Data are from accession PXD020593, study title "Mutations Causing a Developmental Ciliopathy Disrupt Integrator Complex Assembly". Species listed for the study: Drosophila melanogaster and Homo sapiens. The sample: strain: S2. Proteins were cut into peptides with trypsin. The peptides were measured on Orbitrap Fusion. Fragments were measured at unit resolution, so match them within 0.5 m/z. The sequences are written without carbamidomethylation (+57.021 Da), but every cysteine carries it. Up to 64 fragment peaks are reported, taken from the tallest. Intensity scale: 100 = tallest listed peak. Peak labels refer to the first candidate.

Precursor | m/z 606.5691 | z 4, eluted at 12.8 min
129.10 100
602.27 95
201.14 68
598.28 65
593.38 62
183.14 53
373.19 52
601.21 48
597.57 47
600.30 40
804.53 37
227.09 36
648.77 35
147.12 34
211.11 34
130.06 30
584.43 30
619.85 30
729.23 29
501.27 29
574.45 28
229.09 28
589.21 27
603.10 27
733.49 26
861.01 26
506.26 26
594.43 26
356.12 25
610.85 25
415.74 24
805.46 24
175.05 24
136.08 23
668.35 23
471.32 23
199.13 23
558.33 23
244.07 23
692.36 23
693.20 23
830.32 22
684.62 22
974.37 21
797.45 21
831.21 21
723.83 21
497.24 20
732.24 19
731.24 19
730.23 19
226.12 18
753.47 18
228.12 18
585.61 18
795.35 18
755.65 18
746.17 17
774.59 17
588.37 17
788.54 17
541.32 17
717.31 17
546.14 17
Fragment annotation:
m/z 147.12: y1 +K
m/z 373.19: y3 +PE
m/z 501.27: y4 +K
m/z 600.30: y5 +V
m/z 830.32: y7 +TE
m/z 415.74: y7^2
m/z 593.38: y10^2 +PEE
m/z 229.09: b2 +EV
m/z 619.85: b11^2
m/z 668.35: b12^2 +P
m/z 797.45: b14^2 +EE
m/z 129.10: y1-H2O
m/z 211.11: b2-H2O
m/z 610.85: b11-H2O^2
m/z 723.83: b13-H2O^2
m/z 788.54: b14-H2O^2
m/z 201.14: a2
m/z 356.12: y3-NH3 or b6^2
m/z 602.27: prec-H2O^4
Candidates:
  EVEKKPVAEVEPEETEVKPEK	98%
PTMs: none; Formula: C106H175N25O39; Error: -0.3 ppm; Cleavages seen: 8 of 20; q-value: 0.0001; Protein: Something that sticks like glue, isoform A (snama, Q9XZ21); Position in protein: 307-327; Order taken from the database: E1-V2, E3-E11, T15-E16, P19-E20